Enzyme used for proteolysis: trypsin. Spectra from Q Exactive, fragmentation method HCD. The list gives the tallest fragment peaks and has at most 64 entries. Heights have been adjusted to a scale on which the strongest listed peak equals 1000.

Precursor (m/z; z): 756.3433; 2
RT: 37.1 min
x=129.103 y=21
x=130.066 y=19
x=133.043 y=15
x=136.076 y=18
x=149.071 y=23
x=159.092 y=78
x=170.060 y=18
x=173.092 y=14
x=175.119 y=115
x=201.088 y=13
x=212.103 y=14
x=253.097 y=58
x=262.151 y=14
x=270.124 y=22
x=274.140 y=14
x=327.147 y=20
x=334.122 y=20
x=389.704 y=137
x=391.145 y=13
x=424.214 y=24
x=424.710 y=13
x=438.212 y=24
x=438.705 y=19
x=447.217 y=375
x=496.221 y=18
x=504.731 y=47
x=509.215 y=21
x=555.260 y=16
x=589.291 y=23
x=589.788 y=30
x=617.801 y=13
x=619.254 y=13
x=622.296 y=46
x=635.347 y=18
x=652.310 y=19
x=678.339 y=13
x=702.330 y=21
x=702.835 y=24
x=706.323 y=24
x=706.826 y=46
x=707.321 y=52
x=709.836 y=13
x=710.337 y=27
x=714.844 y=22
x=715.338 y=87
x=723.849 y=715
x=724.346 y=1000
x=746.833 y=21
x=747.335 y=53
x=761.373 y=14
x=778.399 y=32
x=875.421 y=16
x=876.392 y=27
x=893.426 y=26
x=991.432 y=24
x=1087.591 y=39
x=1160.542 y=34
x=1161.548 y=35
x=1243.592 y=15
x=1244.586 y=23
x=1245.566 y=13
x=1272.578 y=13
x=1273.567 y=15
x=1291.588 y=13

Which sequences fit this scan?
WM(+15.99)GLN(+0.98)DRLSSC(+57.02)R
P(correct): 95%
Other possibilities: W(+15.99)MGLN(+0.98)DRLSSC(+57.02)R 5%

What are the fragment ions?
133.04: immonium C(cam); 159.09: immonium W; 175.12: y1; 270.12: b2-CH4SO; 327.15: b3-CH4SO; 334.12: b2; 389.70: y6(2+); 391.15: b3; 438.21: y7-H2O(2+); 438.71: y7-NH3(2+); 447.22: y7(2+); 496.22: y8-NH3(2+); 504.73: y8(2+); 509.22: y4; 555.26: b5-CH4SO; 589.79: y10(2+); 619.25: b5; 622.30: y5; 724.35: precursor-CH4SO(2+); 747.34: precursor-H2O(2+); 761.37: y6-NH3; 778.40: y6; 875.42: y7-H2O; 876.39: y7-NH3; 893.43: y7; 991.43: y8-NH3; 1160.54: y10-H2O; 1161.55: y10-H2O+i; 1273.57: b11-CH4SO